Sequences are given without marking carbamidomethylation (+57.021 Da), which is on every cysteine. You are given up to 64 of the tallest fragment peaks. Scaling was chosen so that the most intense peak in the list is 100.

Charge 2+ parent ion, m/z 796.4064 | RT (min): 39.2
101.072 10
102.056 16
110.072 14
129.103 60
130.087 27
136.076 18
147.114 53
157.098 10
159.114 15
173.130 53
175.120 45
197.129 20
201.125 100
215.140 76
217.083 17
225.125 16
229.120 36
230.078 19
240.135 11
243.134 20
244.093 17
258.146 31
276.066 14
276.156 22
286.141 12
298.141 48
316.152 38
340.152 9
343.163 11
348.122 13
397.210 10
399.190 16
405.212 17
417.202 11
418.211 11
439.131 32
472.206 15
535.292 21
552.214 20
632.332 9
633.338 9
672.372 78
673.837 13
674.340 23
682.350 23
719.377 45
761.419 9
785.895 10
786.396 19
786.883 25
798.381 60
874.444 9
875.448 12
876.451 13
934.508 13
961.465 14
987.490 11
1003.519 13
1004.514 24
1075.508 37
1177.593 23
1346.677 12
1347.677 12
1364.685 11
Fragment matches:
ion	m/z
y1 +K	147.114
y4 +PYQ	535.292
y6 +PS	719.377
y8 +SK	934.508
y10 +NE	1177.593
y12 2+ +SV	682.350
b2 +DI	229.120
b3 +S	316.152
y1-H2O	129.103
y1-NH3	130.087
y2-NH3	258.146
y12-NH3	1346.677
y12-NH3 2+	673.837
b3-H2O	298.141
b4-H2O	397.210
a2	201.125
int VNE	343.163
imm Q	101.072
imm E	102.056
imm Y	136.076
y12-NH3 isotope	1347.677
Top hit: DISVNESKPSPYQK
How sure: near certain, 99%
Modifications: none
Precursor mass error: +5.8 ppm
Matched intensity: 41%
Backbone bonds with an ion: 7 of 13
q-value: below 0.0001
Protein's organism: Candida albicans
Precursor neutral mass: 1590.798 Da
Stretches of unproven order: D1-I2, N5-E6, S7-K8, P9-S10, P11-Q13
Likely interfering peptide: TVDTVNSSDPAVTER (2+, m/z 795.89): y1 175.120, y3 405.212, b4 417.202, y6 672.372, y9 961.465, y10 1075.508

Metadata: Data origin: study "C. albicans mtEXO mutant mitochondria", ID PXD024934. The biological source of the sample is Candida albicans. The sample: material: isolated mitochondria; extract: FASP trypsin digest. The enzyme used for digestion was trypsin. Instrument used: LTQ Orbitrap Elite. Fragmentation used: HCD.